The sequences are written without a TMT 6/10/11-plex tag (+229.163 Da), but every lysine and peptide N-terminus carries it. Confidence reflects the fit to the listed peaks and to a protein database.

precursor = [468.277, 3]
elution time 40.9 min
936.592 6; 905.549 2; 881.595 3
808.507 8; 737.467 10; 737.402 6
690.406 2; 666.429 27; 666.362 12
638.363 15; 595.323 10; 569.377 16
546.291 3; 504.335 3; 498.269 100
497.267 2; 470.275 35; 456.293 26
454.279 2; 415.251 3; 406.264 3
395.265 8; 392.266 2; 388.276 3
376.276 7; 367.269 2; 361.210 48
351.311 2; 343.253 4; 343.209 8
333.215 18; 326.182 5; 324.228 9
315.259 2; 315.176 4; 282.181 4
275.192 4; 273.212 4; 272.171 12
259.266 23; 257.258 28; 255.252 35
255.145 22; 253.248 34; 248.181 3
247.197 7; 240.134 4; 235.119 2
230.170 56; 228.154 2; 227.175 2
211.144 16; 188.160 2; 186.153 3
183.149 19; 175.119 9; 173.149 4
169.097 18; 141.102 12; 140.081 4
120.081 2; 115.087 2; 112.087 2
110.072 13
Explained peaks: imm H at 110.072, imm R-NH3 at 112.087, internal-PA-CO at 141.102, internal-PA at 169.097, y1+ at 175.119, internal-PL-CO at 183.149, internal-PL at 211.144, internal-LL at 227.175, tag ion at 230.170, internal-HP at 235.119, internal-PAA at 240.134, y2-NH3+ at 255.145, y2+ at 272.171, internal-APL at 282.181, internal-PLL at 324.228, y3-NH3+ at 326.182, a1+ at 333.215, y3+ at 343.209, b1+ at 361.210, internal-APLL at 395.265, y4+ at 456.293, a2+ at 470.275, b2+ at 498.269, y5+ at 569.377, b3+ at 595.323, a4+ at 638.363, b4+ at 666.362, y6+ at 666.429, b5+ at 737.402, y7+ at 737.467, y8+ at 808.507, y9+ at 905.549
Ranking:
#1 MHPAAPLLAPR 99%
Formula: C61[13C]4H108N17[15N]O14S; Calculated mass: 1401.8118 Da; Share of listed intensity explained: 72%; Bond coverage: 10 of 10; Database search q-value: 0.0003; Protein: Cytochrome P450 71A1 (KIW84_053466, A0A9D4WSV0); Residues: 300-310; Species: Pisum sativum; Observed mass: 1401.809 Da

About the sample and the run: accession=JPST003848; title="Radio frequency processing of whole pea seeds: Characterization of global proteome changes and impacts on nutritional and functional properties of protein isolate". Sample from Lathyrus oleraceus subsp. oleraceus. Yellow pea seeds were treated with radio frequency processing and the protein isolate was analysed by TMT-labelled global proteomics. Runs are fractions of two TMT plexes; the mixed conditions are labelled within each run. The sample: material: seed protein isolate. Proteolytic enzyme: trypsin. The instrument was Q Exactive.